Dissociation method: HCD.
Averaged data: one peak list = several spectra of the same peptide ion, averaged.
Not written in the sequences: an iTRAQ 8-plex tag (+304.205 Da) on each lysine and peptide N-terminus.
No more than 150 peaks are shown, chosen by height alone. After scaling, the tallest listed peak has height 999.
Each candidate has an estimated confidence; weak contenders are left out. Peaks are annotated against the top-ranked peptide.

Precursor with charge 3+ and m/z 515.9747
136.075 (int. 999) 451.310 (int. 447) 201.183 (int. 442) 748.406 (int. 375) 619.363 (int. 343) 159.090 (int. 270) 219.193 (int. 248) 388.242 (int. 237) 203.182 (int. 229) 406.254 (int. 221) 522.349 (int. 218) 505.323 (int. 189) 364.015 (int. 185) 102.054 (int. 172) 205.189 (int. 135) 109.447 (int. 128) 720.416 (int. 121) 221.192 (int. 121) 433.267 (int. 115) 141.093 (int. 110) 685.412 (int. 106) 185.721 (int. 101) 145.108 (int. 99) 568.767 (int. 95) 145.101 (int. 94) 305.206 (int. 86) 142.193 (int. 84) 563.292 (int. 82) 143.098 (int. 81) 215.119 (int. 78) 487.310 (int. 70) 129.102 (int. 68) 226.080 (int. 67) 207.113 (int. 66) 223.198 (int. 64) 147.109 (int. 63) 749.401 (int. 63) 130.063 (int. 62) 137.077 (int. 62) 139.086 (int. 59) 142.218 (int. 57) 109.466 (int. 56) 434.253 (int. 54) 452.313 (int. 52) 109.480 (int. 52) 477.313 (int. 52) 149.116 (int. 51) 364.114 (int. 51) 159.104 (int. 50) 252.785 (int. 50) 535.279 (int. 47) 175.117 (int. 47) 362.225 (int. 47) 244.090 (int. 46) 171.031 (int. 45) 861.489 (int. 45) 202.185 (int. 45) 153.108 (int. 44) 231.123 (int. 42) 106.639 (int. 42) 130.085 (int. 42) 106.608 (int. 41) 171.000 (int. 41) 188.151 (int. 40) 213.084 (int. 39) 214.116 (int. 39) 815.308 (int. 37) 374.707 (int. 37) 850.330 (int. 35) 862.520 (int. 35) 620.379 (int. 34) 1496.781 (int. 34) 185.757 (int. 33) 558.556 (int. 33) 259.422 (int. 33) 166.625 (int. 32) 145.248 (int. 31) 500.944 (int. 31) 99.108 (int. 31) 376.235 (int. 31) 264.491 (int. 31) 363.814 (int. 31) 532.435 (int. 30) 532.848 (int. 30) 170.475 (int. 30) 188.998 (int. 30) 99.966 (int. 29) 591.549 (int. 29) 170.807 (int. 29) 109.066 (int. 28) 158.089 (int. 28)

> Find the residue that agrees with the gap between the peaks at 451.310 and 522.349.
Observed difference: 71.039. Matching residue: alanine (A). Residue mass: 71.037.

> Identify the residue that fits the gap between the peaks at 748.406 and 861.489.
The observed gap, 113.083, agrees with the residue mass of leucine or isoleucine (L/I), 113.084.

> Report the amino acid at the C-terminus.
Lysine, K.

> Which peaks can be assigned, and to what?
136.075 imm(Y); 451.310 y1; 748.406 b4; 619.363 b3; 406.254 b1; 522.349 y2; 505.323 b2; 102.054 imm(E); 720.416 a4; 685.412 y3; 305.206 cleaved tag; 487.310 b2-H2O; 749.401 b4 13C; 137.077 imm(Y) 13C; 452.313 y1 13C; 861.489 b5

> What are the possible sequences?
* TVNEIYAK: confident, 99%

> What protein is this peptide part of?
Reactive Intermediate Deaminase A, chloroplastic (RIDA, Q94JQ4), residues 149 to 156.

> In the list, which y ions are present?
y1, y2 and y3.

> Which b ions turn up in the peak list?
b1, b2, b3, b4 and b5.

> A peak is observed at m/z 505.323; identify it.
The annotation at m/z 505.323 is b2, which stands for the first 2 residues (TV), charge 1+.